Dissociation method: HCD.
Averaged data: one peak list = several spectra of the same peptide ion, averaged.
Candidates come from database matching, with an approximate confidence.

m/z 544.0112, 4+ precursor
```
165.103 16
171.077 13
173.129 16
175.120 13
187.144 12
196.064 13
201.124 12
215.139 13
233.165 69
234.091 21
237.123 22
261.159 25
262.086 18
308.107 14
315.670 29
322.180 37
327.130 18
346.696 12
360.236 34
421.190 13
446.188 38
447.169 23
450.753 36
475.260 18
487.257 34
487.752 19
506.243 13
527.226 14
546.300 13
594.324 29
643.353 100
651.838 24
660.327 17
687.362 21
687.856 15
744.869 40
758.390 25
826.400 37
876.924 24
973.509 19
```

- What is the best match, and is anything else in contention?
  IFC[Carbamidomethyl]TYDADTLSKDPADGRK
Certainty: firm, 99%

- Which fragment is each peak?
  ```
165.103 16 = ?
171.077 13 = ?
173.129 16 = LS-CO internal
175.120 13 = ?
187.144 12 = TL-CO internal
196.064 13 = ?
201.124 12 = LS internal
215.139 13 = TL internal
233.165 69 = a2
234.091 21 = C[Carbamidomethyl]T-CO internal
237.123 22 = ?
261.159 25 = b2
262.086 18 = C[Carbamidomethyl]T internal
308.107 14 = FC[Carbamidomethyl] internal
315.670 29 = ?
322.180 37 = y6++
327.130 18 = ?
346.696 12 = ?
360.236 34 = y3
421.190 13 = b3
446.188 38 = ?
447.169 23 = ?
450.753 36 = ?
475.260 18 = y4
487.257 34 = y9++
487.752 19 = y9++ iso1
506.243 13 = ?
527.226 14 = ?
546.300 13 = y5
594.324 29 = y11++
643.353 100 = y6
651.838 24 = y12++
660.327 17 = ?
687.362 21 = ?
687.856 15 = ?
744.869 40 = y14++
758.390 25 = ?
826.400 37 = y15++
876.924 24 = y16++
973.509 19 = y9
```

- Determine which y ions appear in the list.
  y3, y4, y5, y6, y9, y11, y12, y14, y15 and y16.